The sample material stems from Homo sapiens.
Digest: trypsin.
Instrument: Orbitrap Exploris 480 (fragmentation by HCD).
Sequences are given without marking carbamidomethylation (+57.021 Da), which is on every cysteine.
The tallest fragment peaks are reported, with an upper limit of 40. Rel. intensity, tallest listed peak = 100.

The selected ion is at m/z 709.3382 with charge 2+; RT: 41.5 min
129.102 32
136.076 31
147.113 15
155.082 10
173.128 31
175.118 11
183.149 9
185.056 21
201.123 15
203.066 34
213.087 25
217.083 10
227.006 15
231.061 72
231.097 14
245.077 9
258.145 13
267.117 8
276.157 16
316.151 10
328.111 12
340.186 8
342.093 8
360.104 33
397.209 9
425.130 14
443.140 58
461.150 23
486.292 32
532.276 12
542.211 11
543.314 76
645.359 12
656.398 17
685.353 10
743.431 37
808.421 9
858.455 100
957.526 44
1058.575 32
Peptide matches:
  DDETVDSLGPLEK	99%
Modifications: none
Elemental formula: C59H96N14O26
Calculated mass: 1416.6620 Da
Share of listed intensity explained: 83%
Bonds covered: 10 of 12
Species: Homo sapiens
Observed mass: 1416.662 Da
Order not fixed by the main ion series: P10-L11
Peak annotations:
* 129.102 = y1-H2O
* 147.113 = y1
* 155.082 = GP internal
* 173.128 = TV-CO internal
* 201.123 = TV internal
* 203.066 = a2
* 213.087 = ET-H2O internal
* 217.083 = DE-CO internal
* 231.061 = b2
* 231.097 = ET internal
* 245.077 = DE internal
* 258.145 = y2-H2O
* 276.157 = y2
* 316.151 = TVD internal
* 340.186 = PLE internal
* 342.093 = b3-H2O
* 360.104 = b3
* 397.209 = GPLE internal
* 443.140 = b4-H2O
* 461.150 = b4
* 486.292 = y4
* 542.211 = b5-H2O
* 543.314 = y5
* 656.398 = y6
* 743.431 = y7
* 858.455 = y8
* 957.526 = y9
* 1058.575 = y10